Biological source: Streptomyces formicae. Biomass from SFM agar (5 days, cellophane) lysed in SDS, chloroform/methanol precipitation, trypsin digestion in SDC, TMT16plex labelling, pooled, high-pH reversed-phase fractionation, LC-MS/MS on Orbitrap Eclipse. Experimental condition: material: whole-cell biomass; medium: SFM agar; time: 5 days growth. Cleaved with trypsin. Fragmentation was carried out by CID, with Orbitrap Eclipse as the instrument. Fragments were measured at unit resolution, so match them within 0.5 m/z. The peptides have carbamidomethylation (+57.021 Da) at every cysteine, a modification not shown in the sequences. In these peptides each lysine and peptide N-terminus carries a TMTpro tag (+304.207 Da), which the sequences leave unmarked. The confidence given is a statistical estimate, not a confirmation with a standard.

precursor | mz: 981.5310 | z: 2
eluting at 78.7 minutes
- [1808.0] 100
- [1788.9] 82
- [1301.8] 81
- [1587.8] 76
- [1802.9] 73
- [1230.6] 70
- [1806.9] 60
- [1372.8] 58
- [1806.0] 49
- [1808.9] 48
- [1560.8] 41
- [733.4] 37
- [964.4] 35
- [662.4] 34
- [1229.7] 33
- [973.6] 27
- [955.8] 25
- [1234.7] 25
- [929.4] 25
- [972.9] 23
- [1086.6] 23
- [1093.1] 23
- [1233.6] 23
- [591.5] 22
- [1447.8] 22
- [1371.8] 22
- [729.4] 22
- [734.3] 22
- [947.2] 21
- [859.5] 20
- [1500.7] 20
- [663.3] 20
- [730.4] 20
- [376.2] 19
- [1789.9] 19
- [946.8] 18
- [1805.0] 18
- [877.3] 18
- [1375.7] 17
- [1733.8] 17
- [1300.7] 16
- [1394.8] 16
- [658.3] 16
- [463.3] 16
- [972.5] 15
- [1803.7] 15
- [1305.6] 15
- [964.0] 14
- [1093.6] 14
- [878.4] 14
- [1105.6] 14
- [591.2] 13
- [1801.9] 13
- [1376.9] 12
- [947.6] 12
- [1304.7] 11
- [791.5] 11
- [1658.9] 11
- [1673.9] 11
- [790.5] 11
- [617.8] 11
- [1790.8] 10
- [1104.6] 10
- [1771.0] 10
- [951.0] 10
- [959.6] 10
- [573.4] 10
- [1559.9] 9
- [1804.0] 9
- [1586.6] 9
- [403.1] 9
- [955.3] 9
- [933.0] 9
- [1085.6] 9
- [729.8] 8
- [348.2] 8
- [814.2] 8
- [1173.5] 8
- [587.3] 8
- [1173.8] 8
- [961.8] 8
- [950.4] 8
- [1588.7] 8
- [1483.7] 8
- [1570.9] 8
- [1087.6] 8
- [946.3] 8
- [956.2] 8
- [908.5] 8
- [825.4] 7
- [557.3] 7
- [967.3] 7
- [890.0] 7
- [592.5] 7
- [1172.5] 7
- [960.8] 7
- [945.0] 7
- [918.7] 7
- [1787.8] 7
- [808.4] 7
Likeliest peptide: ASQAAGSLNEAAAILDR - 99%
Modifications: only the fixed ones
Elemental formula: C76[13C]7H141N23[15N]2O29
Explained intensity: 26%
Cleavages seen: 13 of 16
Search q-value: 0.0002
From protein: Putative transcriptional regulator (KY5_6974c, A0A291QK90)
Residues: 416-432
Order not fixed by the main ion series: L8-N9, A13-I14, L15-D16
Matched peaks: 403.1 = y3, 587.3 = y5, 658.3 = y6, 729.4 = y7, 1085.6 = y10, 1172.5 = y11, 1229.7 = y12, 1300.7 = y13, 1371.8 = y14, 1586.6 = y16, 376.2 = b1, 463.3 = b2, 591.5 = b3, 662.4 = b4, 733.4 = b5, 790.5 = b6, 877.3 = b7, 1104.6 = b9, 1233.6 = b10, 1304.7 = b11, 1375.7 = b12, 1559.9 = b14, 1787.8 = b16, 573.4 = b3-H2O, 859.5 = b7-H2O, 1086.6 = b9-H2O, 1771.0 = b16-NH3, 348.2 = a1, 592.5 = b3 M+1, 663.3 = b4 M+1, 734.3 = b5 M+1, 1376.9 = b12 M+1